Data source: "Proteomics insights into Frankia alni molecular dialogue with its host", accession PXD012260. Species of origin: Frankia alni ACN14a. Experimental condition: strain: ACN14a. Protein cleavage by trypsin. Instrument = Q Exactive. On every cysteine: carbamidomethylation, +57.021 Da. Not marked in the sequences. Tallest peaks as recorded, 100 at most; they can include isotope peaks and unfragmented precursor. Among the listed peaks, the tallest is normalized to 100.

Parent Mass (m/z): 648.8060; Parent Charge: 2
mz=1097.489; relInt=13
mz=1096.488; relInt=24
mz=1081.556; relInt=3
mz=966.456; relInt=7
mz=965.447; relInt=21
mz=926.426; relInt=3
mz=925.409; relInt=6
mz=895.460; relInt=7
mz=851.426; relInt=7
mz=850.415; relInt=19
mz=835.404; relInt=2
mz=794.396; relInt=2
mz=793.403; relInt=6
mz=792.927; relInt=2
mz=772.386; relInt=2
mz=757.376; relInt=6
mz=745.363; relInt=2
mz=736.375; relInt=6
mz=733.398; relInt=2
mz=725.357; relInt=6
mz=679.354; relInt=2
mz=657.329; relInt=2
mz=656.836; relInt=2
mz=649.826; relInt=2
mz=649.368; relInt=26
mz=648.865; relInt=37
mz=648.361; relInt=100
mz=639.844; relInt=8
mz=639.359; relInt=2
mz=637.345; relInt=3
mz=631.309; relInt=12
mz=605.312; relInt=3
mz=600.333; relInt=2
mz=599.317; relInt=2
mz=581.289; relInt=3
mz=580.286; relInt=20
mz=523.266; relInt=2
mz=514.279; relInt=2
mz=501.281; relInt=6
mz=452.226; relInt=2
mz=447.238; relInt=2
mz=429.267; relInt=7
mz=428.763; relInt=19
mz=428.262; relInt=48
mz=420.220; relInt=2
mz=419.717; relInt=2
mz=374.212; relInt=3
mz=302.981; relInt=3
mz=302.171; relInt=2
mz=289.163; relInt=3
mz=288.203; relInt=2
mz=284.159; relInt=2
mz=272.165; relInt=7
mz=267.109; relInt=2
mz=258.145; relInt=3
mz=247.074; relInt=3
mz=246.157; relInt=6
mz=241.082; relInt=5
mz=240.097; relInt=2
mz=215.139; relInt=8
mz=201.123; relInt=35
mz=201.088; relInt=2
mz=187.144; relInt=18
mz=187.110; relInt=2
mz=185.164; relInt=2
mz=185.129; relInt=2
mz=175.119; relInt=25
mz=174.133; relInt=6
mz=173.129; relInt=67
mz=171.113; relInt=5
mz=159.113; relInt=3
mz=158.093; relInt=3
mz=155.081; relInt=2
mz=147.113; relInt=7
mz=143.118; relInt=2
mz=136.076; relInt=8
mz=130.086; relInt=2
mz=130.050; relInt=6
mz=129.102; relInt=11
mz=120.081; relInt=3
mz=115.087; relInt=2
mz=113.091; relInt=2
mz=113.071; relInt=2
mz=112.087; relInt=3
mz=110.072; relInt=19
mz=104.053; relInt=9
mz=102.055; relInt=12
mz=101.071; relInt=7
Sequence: TVMDGGGVGAYGGR
Estimated confidence: firm, 99%
Modifications: none | Monoisotopic mass: 1295.5928 Da | Error: +3.6 ppm | Backbone bonds with an ion: 11 of 13 | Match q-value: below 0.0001 | Protein: GP-PDE domain-containing protein (FRAAL6018, Q0RD31) | Protein positions: 153-166 | Taxon: Frankia alni | Stretches of unproven order: T1-V2
Identified fragments: [(175.119, "y1"), (289.163, "y3"), (452.226, "y4"), (523.266, "y5"), (580.286, "y6"), (679.354, "y7"), (736.375, "y8"), (793.403, "y9"), (850.415, "y10"), (965.447, "y11"), (1096.488, "y12"), (201.123, "b2"), (158.093, "y1-NH3"), (173.129, "a2"), (247.074, "internal MD"), (104.053, "immonium M"), (112.087, "immonium R-NH3"), (136.076, "immonium Y"), (174.133, "a2 iso1"), (581.289, "y6 iso1"), (851.426, "y10 iso1"), (966.456, "y11 iso1"), (1097.489, "y12 iso1")]